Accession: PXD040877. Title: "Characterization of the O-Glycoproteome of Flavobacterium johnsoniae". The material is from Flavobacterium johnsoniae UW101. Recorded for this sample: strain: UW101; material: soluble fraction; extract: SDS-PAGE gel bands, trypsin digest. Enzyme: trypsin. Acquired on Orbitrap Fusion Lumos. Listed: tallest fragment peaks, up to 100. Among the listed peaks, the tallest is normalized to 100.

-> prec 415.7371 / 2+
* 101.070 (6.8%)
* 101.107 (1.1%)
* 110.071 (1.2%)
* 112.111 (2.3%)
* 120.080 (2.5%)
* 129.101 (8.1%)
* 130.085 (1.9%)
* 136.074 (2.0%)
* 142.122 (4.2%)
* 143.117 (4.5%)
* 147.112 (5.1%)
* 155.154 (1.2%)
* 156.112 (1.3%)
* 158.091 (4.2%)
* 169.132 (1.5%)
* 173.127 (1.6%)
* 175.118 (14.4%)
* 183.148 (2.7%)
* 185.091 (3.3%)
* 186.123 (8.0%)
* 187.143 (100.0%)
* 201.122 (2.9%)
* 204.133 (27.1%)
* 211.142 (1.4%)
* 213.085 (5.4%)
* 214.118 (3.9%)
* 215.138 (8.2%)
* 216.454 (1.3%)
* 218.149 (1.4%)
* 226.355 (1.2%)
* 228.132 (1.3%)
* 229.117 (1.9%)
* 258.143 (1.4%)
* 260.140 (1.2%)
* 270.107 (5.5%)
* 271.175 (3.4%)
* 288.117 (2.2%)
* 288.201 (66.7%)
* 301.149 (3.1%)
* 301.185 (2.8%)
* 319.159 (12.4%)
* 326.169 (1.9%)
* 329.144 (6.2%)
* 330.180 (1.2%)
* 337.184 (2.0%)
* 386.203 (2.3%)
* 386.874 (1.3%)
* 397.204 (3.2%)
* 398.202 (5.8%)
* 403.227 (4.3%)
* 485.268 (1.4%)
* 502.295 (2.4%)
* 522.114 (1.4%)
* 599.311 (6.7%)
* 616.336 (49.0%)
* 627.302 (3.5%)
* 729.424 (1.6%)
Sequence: TINVDIR
Certainty: 99%
Other possibilities: none close
PTMs: none; Chemical formula: C35H63N11O12; Calculated monoisotopic mass: 829.4658 Da; Error: -7.4 ppm; Bonds covered: 6 of 6; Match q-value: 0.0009; Source protein: Dipeptidyl-peptidase (Fjoh_0416, A5FMW8); Location: 685-691; Residues whose order the peaks leave open: none
Peaks accounted for:
158.09: y1-NH3
175.12: y1
186.12: int NV-CO
187.14: a2
201.12: int DI-CO
214.12: int NV
215.14: b2
228.13: int IN
229.12: int DI
271.18: y2-NH3
288.20: y2
301.19: a3
329.14: int NVD
386.20: y3-NH3
403.23: y3
485.27: y4-NH3
502.30: y4
599.31: y5-NH3
616.34: y5
729.42: y6